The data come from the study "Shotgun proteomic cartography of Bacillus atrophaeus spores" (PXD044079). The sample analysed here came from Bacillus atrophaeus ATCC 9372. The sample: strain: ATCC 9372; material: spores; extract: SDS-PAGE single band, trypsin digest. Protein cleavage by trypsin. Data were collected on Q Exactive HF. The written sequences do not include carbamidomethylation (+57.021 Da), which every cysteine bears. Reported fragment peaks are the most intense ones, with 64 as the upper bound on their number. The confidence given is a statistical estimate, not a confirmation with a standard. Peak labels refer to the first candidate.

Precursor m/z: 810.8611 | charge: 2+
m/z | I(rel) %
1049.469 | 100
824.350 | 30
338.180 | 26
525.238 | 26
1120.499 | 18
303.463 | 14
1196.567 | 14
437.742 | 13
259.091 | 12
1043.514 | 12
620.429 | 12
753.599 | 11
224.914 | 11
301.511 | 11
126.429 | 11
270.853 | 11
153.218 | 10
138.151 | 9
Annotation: y2 +YR at 338.180, y7 at 824.350, y9 +PQ at 1049.469, y9^2 at 525.238, y10 +A at 1120.499, int(EE) at 259.091
First choice: ELEEAPQGGQEDYR [90%]
Modifications: none | Calculated monoisotopic mass: 1619.7063 Da | Error: +0.8 ppm | Bond coverage: 4 of 13 | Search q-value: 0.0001 | Species: Bacillus atrophaeus | Residues the ladder does not order: E1-E4, P6-Q7, G8-D12, Y13-R14